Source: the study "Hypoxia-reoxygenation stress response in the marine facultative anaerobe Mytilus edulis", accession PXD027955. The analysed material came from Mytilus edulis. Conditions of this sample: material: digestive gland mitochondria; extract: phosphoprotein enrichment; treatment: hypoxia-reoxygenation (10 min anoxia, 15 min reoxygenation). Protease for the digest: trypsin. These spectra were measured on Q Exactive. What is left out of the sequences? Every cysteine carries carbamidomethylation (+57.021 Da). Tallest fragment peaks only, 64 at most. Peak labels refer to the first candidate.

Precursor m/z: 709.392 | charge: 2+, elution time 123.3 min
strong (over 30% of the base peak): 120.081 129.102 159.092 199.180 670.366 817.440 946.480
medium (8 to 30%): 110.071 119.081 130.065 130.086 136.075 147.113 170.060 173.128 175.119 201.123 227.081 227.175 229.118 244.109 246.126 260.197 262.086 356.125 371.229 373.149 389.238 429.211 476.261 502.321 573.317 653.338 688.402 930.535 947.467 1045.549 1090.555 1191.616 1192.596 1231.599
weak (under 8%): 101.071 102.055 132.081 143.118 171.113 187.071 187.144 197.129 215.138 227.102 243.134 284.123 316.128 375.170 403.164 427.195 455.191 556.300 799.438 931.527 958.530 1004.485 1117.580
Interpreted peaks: y6+ at 817.440, a2+ at 199.180, imm(W) at 159.092, y1-H2O+ at 129.102, y1+ at 147.113, b2+ at 227.175, y9+ at 1191.616, y7+ at 930.535, y1-NH3+ at 130.086, y5+ at 688.402, y2+ at 260.197, y3-H2O+ at 371.229, y8+ at 1090.555, y3+ at 389.238, int. IEW at 429.211, y4+ at 502.321, int. CIE at 403.164, int. LTC at 375.170, y6-H2O+ at 799.438, imm(E) at 102.055
Putative peptide: LLTCIEWIELK [99%]
Monoisotopic mass: 1416.7687 Da
Explained intensity: 42%
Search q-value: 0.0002
Protein's organism: Mytilus edulis
Observed mass: 1416.769 Da
Residues the ladder does not order: none
Further peaks fit a co-eluting peptide: WGEVEFPPPFGR [z=2] - y1+ at 175.119, b2+ at 244.109, b3+ at 373.149, y4+ at 476.261, y5+ at 573.317, y6+ at 670.366, y8+ at 946.480, y9+ at 1045.549